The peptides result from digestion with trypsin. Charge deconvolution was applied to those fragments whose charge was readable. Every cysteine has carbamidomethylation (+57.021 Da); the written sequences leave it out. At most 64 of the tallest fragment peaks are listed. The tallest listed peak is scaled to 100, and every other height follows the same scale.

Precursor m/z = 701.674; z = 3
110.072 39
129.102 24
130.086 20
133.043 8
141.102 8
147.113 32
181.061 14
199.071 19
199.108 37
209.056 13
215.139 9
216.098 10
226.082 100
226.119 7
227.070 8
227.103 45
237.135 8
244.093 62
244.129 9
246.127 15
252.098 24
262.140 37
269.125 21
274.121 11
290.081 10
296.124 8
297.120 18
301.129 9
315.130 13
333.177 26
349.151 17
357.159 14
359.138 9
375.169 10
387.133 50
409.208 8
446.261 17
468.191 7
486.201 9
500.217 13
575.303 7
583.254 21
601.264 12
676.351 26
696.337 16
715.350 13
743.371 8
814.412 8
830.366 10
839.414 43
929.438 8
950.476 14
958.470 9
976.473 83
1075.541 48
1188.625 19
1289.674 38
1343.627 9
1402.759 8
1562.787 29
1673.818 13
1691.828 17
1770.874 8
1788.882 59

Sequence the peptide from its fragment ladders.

From precursor m/z 701.674 and charge 3+, the neutral mass comes to 2102.000 Da.

y ladder (C-terminus first), start = water + proton (19.018):
y1 147.113: +128.095 = K
y2 262.140: +115.027 = D
y3 333.177: +71.037 = A
y4 446.261: +113.084 = L/I
y5 575.303: +129.042 = E
y6 676.351: +101.048 = T
y7 839.414: +163.063 = Y
y8 976.473: +137.059 = H
y9 1075.541: +99.068 = V
y10 1188.625: +113.084 = L/I
y11 1289.674: +101.049 = T
y12 1402.759: +113.085 = L/I
y13 1562.787: +160.028 = C(+57.02)
y14 1691.828: +129.041 = E
y15 1788.882: +97.054 = P
How far from the last y ion to MH+? 314.13 = tentatively Q + W, order unknown

b ladder, starting at 1.007 for a proton, read from the N-terminus:
b2 244.093: +243.086 = tentatively D + Q, or E + N, or G + W, order unknown
b3 315.130: +71.037 = A

These singly charged ions give only part of the sequence: <243.086>APECLTLVHYTELADK. L = Leu or Ile.

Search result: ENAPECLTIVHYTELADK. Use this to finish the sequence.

The gap of 243.086 is EN, calculated 243.086.
Its calculated mass is 2101.999 Da, and the precursor gives 2102.000.

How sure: secure, 99%
Peak annotations:
  147.11 y1+
  262.14 y2+
  333.18 y3+
  446.26 y4+
  575.30 y5+
  676.35 y6+
  839.41 y7+
  976.47 y8+
  1075.54 y9+
  1188.63 y10+
  1289.67 y11+
  1402.76 y12+
  1562.79 y13+
  1691.83 y14+
  1788.88 y15+
  244.09 b2+
  315.13 b3+
  129.10 y1-H2O+
  130.09 y1-NH3+
  244.13 y2-H2O+
  958.47 y8-H2O+
  1673.82 y14-H2O+
  226.08 b2-H2O+
  297.12 b3-H2O+
  216.10 a2+
  199.11 int PE-CO
  215.14 int LT
  227.10 int PE
  237.14 int VH
  246.13 int CL-CO
  274.12 int CL
  290.08 int EC
  301.13 int HY
  357.16 int CLT-H2O
  375.17 int CLT
  387.13 int PEC
  500.22 int PECL
  601.26 int PECLT
  110.07 imm H
  133.04 imm C(cam)